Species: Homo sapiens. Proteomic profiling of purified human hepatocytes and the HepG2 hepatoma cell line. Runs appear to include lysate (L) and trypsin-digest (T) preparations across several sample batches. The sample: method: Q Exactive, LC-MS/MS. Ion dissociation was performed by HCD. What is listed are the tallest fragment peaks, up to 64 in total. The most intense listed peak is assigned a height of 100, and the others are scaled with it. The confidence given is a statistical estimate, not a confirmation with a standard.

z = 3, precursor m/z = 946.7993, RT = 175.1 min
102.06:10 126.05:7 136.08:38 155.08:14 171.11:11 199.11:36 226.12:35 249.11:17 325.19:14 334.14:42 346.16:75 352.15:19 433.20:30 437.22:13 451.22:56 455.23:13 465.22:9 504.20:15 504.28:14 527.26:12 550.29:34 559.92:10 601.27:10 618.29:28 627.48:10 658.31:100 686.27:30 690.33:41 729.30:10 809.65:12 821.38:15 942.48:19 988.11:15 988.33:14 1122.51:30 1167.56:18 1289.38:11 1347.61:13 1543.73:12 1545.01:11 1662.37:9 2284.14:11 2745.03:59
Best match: STYVVPTQQYPVQPGAPGFYPGASPTE (prob. 0.90)
Elemental formula: C131H188N30O41 | Calculated mass: 2837.3548 Da | Precursor error: +7.5 ppm | Bond coverage: 11 of 26 | Protein match: Eukaryotic translation initiation factor 4 gamma 1 (EIF4G1, Q04637) | Protein positions: 111-137 | Protein's organism: Homo sapiens | Order taken from the database: S1-Y3, P6-Y10, P11-Q13, P14-A16, P17-F19, P21-A23, T26-E27
Marked peaks: E immonium = 102.06, Y immonium = 136.08, internal PG = 155.08, internal PT-CO = 171.11, internal PT = 199.11, internal QP = 226.12, y2+ = 249.11, internal PVQ = 325.19, b3-H2O+ = 334.14, y3+ = 346.16, b3+ = 352.15, y4+ = 433.20, b4+ = 451.22, internal PTQQ = 455.23, internal PGFY = 465.22, b5+ = 550.29, internal PTQQY = 618.29, y7+ = 658.31, y8+ = 821.38, y11+ = 1122.51, b10+ = 1167.56, y14+ = 1347.61